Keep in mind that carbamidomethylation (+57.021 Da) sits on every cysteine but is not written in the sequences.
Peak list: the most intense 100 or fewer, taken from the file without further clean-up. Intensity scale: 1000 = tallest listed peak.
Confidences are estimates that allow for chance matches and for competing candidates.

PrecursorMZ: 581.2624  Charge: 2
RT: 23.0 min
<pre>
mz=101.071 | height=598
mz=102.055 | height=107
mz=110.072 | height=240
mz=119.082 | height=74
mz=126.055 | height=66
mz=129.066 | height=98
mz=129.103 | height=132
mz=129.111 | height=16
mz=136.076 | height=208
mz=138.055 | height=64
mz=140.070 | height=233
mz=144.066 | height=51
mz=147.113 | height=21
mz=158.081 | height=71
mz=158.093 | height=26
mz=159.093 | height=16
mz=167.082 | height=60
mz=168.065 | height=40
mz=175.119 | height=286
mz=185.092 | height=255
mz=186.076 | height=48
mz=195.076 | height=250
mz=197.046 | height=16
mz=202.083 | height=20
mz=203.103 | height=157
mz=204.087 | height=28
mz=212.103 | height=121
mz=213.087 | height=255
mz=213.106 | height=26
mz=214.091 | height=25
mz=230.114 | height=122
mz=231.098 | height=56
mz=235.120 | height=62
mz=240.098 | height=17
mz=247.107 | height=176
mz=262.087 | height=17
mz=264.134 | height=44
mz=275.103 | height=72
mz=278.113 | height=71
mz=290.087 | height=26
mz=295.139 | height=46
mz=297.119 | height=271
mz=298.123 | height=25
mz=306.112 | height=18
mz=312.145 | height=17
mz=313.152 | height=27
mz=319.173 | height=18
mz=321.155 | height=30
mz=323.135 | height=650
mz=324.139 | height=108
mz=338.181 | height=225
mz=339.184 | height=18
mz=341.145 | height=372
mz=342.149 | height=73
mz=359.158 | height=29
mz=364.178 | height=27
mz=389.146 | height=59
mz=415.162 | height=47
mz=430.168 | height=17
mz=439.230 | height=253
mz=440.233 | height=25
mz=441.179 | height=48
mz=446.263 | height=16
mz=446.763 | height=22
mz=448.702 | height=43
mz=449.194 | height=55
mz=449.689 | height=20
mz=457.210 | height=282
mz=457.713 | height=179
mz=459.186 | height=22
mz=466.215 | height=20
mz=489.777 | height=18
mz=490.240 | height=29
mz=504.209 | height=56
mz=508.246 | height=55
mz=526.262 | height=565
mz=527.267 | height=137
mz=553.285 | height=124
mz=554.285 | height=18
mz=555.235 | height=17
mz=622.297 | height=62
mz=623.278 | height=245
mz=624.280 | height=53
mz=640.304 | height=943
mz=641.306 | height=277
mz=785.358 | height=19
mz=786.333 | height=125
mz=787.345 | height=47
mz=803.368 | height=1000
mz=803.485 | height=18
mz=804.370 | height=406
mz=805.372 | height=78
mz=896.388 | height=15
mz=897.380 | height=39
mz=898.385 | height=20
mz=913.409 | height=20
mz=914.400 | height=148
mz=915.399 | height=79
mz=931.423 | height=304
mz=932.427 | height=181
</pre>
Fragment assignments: 175.119 [y1 +R], 338.181 [y2 +Y], 439.230 [y3 +T], 526.262 [y4 +S], 640.304 [y5 +N], 803.368 [y6 +Y], 931.423 [y7 +Q], 466.215 [y7++], 231.098 [b2 +ET], 359.158 [b3 +Q], 158.093 [y1-NH3], 321.155 [y2-NH3], 508.246 [y4-H2O], 622.297 [y5-H2O], 623.278 [y5-NH3], 312.145 [y5-NH3++], 785.358 [y6-H2O], 786.333 [y6-NH3], 913.409 [y7-H2O], 914.400 [y7-NH3], 457.210 [y7-H2O++], 213.087 [b2-H2O], 341.145 [b3-H2O], 504.209 [b4-H2O], 102.055 [a1], 203.103 [a2], 202.083 [NS internal], 212.103 [TQ-H2O internal], 230.114 [TQ internal], 278.113 [YN internal], 101.071 [Imm-Q], 136.076 [Imm-Y], 213.106 [TQ-H2O internal isotope], 214.091 [b2-H2O isotope], 339.184 [y2 isotope], 342.149 [b3-H2O isotope], 440.233 [y3 isotope], 457.713 [y7-H2O++ isotope], 527.267 [y4 isotope], 624.280 [y5-NH3 isotope], 641.306 [y5 isotope], 804.370 [y6 isotope], 805.372 [y6 2nd isotope], 915.399 [y7-NH3 isotope], 932.427 [y7 isotope]
Rank 1: ETQYNSTYR, confident, 99%
Modifications: none
Elemental formula: C49H72N14O19
Monoisotopic mass: 1160.5098 Da
Precursor mass error: +0.4 ppm
Matched intensity: 67%
Bond coverage: 7 of 8
Order not fixed by the main ion series: E1-T2

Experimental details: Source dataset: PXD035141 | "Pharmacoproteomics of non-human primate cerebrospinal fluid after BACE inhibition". Organism(s): Macaca mulatta. Sample conditions: material: cerebrospinal fluid. For digestion, trypsin was used. Instrument = Q Exactive; fragmentation = HCD.